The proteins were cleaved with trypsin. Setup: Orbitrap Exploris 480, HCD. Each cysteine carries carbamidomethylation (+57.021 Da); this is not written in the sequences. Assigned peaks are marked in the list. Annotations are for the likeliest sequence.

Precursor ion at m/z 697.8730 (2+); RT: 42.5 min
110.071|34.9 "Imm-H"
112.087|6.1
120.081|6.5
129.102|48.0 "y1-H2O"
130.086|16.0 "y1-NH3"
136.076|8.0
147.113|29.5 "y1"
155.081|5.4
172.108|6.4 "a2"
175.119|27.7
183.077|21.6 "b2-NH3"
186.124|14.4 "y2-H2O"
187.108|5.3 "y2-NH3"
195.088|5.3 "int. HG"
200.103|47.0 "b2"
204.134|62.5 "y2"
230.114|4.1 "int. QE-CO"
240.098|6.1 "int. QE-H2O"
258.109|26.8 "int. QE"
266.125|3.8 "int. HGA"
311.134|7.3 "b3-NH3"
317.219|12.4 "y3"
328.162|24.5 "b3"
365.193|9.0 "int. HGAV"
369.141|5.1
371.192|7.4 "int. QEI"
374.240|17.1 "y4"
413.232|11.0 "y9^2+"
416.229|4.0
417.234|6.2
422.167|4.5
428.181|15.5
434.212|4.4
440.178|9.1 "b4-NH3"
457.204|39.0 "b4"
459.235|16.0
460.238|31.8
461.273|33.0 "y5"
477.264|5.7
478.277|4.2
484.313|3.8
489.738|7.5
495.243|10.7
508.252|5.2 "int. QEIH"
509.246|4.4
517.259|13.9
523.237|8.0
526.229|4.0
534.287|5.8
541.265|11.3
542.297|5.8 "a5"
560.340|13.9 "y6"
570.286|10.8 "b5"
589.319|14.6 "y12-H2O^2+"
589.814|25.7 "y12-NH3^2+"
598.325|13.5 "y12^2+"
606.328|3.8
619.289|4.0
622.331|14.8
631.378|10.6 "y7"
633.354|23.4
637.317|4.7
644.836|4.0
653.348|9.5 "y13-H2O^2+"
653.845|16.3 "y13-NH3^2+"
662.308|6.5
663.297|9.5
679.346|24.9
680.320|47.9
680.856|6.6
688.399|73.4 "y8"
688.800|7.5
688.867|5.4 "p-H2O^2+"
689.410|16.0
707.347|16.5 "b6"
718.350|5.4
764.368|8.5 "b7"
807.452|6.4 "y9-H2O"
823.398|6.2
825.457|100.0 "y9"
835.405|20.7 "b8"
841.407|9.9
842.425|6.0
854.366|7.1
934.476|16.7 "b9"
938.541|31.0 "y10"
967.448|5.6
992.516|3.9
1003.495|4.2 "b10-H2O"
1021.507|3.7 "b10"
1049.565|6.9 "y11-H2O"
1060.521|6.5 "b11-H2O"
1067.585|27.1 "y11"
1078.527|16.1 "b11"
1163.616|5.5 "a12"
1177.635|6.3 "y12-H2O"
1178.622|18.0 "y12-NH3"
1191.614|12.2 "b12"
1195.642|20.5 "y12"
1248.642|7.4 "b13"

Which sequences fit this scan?
AQQEIHGAVSGLGK (very high, 99%)

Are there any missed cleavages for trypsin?
No missed cleavages.

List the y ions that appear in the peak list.
y1, y2, y3, y4, y5, y6, y7, y8, y9, y10, y11 and y12.

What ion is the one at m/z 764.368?
m/z 764.368 is b7: the first 7 residues (AQQEIHG), charge 1+.

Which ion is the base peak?
The m/z 825.457 peak is y9, meaning the last 9 residues (HGAVSGLGK), charge 1+.